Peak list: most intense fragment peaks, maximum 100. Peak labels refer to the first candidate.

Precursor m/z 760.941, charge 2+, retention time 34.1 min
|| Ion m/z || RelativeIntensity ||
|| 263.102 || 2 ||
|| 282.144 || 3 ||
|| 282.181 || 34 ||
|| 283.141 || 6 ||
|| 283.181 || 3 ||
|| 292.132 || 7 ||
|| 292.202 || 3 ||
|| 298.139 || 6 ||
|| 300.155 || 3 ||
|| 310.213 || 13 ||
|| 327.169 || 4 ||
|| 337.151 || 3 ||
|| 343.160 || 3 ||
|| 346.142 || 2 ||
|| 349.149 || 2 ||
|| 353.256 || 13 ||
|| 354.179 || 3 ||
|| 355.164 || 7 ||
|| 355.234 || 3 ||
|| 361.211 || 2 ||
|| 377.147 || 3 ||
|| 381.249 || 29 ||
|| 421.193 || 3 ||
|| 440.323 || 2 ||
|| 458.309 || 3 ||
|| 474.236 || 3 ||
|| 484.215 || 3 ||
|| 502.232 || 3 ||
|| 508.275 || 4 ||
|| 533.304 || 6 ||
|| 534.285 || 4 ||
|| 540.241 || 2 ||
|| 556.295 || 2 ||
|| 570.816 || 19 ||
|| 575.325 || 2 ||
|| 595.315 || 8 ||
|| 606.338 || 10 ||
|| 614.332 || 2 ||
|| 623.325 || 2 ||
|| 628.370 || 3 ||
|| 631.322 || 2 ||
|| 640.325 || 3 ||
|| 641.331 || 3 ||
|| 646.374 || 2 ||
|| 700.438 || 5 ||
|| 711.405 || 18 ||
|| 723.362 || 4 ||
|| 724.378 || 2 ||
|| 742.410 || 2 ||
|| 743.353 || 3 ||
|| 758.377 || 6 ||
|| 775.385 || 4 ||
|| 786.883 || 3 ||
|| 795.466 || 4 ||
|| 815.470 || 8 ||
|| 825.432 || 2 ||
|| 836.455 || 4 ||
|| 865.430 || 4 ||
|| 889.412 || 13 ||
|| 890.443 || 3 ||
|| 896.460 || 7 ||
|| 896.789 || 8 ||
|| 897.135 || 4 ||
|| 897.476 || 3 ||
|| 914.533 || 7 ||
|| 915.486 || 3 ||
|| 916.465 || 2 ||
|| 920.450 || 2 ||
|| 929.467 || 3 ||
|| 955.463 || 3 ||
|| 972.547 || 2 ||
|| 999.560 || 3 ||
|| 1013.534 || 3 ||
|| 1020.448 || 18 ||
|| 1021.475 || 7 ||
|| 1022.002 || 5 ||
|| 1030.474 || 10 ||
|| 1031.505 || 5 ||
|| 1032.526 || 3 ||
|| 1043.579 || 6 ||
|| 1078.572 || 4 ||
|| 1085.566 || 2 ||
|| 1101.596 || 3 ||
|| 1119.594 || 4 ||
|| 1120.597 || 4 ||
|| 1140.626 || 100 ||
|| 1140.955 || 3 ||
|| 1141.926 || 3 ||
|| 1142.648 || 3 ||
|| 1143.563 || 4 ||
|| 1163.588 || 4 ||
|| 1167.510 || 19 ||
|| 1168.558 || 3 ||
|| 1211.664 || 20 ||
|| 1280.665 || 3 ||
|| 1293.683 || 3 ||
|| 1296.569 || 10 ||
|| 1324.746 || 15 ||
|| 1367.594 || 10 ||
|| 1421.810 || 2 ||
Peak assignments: y4 (458.309) | y6 (700.438) | y7 (815.470) | y8 (914.533) | y9 (1043.579) | y10 (1140.626) | y10++ (570.816) | y11 (1211.664) | y11++ (606.338) | y12 (1324.746) | y13 (1421.810) | y13++ (711.405) | b3 (310.213) | b4 (381.249) | b3-H2O (292.202) | a4 (353.256) | int. PLA (282.181) | int. APE (298.139) | int. PLAPE (508.275)
Ranking:
#1 VPLAPEVDLEVIAR: near certain
Matched intensity: 48%; Bond coverage: 9 of 13; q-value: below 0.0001; Protein: ATP-dependent zinc metalloprotease FtsH (ftsH, Q1D491); Position in protein: 341-354; Taxon: Myxococcus xanthus; Neutral mass: 1519.867 Da

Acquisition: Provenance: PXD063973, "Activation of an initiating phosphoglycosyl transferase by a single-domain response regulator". Source organism: Myxococcus xanthus DK 1622. Sample details: strain: DK1622 background; material: cells. The protein sample was treated with trypsin for digestion. The peptide ions were fragmented by HCD; the mass spectrometer was Orbitrap Exploris 480.